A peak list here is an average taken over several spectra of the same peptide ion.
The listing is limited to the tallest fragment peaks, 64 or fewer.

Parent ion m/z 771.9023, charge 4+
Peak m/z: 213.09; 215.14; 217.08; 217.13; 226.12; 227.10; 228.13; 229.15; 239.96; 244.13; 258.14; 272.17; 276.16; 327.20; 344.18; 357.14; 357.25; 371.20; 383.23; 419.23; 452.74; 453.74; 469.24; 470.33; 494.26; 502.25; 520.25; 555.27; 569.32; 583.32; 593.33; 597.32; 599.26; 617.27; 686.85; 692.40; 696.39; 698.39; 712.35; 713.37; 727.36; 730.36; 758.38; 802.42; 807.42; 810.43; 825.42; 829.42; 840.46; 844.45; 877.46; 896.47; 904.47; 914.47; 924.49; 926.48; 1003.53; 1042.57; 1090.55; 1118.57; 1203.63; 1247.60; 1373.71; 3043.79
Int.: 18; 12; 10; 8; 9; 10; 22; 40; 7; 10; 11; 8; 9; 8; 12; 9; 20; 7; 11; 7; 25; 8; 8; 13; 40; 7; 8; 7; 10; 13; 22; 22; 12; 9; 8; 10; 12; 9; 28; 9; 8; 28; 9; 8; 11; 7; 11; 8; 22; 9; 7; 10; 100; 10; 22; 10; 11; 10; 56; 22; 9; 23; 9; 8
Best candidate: DTGTIEIIAPLSGEIVN[Deamidated]IEDVPDVVFAEK
Probability correct: 0.99
Share of listed intensity explained: 50%
Taxon: Escherichia coli
Order not shown by the fragments: D1-T2, G3-E6, I8-A9, P10-I18, F26-A27, E28-K29
Fragment matches:
| m/z | ion |
|---|---|
| 276.16 | y2 |
| 494.26 | y4 |
| 593.33 | y5 |
| 692.40 | y6 |
| 807.42 | y7 |
| 904.47 | y8 |
| 452.74 | y8^2+ |
| 1003.53 | y9 |
| 1118.57 | y10 |
| 1247.60 | y11 |
| 217.08 | b2 |
| 617.27 | b6 |
| 730.36 | b7 |
| 914.47 | b9 |
| 258.14 | y2-H2O |
| 357.14 | b4-H2O |
| 599.26 | b6-H2O |
| 712.35 | b7-H2O |
| 825.42 | b8-H2O |
| 896.47 | b9-H2O |
| 213.09 | PD internal |
| 215.14 | TI internal |
| 344.18 | TIE internal |
| 597.32 | PLSGEI internal |

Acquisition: The specimen is from Escherichia coli. Precursor fragmentation: HCD.